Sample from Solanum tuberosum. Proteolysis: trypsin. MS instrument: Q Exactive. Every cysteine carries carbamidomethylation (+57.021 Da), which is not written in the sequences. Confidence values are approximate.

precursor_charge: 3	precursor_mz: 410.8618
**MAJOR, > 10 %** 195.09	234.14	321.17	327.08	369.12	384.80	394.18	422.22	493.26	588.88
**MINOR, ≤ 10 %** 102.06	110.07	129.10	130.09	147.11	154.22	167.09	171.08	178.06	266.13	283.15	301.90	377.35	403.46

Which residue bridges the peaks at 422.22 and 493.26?
The residue matching the gap of 71.04 is alanine (A), residue mass 71.04.

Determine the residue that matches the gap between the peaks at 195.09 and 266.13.
The residue matching the gap of 71.04 is alanine (A), residue mass 71.04.

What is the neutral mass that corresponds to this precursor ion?
The value is 1229.564 Da, the product of (m/z − 1.00728) and 3.

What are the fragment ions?
  147.11 y1 +K
  234.14 y2 +S
  321.17 y3 +S
  422.22 y4 +T
  493.26 y5 +A
  195.09 b2 +GH
  266.13 b3 +A
  394.18 b4 +Q
  129.10 y1-18
  130.09 y1-17
  167.09 a2
  102.06 immonium E
  110.07 immonium H

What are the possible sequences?
1. GHAQENTATSSK [99%]

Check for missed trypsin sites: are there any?
None.

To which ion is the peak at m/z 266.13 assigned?
The ion b3 accounts for m/z 266.13: the first 3 residues (GHA), charge 1+.

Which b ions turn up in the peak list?
b2, b3 and b4.